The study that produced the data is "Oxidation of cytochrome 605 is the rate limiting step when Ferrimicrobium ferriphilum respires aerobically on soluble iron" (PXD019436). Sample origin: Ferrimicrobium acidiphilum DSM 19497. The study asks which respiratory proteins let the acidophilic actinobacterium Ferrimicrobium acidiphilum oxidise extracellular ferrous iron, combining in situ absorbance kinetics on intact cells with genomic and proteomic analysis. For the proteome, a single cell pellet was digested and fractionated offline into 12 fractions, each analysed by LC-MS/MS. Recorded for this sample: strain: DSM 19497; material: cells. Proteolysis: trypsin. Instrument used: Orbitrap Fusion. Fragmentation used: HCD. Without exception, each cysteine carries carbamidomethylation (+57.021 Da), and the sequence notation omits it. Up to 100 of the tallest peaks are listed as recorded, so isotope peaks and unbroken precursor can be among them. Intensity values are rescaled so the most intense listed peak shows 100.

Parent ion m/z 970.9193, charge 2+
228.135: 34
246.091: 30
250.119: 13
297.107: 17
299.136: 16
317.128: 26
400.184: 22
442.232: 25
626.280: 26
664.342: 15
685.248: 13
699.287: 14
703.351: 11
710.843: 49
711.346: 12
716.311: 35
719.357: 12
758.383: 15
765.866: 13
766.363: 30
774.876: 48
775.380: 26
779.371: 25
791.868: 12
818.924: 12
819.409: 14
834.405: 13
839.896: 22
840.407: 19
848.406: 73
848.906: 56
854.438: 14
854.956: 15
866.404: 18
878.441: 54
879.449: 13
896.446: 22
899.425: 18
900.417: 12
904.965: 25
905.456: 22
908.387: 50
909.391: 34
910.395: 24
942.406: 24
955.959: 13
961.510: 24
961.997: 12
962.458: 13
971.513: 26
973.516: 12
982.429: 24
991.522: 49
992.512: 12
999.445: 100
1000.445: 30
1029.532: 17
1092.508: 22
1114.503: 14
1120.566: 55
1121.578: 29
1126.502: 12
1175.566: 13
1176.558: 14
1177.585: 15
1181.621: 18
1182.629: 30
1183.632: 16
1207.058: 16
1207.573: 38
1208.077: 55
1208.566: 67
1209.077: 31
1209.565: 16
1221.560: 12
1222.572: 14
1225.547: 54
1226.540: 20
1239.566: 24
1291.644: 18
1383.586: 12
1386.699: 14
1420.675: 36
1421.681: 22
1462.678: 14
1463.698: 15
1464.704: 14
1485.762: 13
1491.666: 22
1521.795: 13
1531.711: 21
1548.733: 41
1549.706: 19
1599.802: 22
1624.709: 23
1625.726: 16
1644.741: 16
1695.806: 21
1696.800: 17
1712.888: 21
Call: NMAPSNTPEPSIGSFNYD
How sure: 70%
Annotated peaks:
246.091: b2
297.107: y2
299.136: internal PSN
317.128: b3
400.184: internal PSNT
442.232: internal PSIGS
626.280: internal PSNTPE
685.248: y6-NH3
699.287: b7-NH3
716.311: b7
942.406: b9
982.429: y9-NH3
999.445: y9
1000.445: y9 13C
1126.502: b11
1221.560: b12-H2O
1222.572: b12-H2O 13C
1225.547: y11
1226.540: y11 13C
1239.566: b12
1624.709: y15
1644.741: b16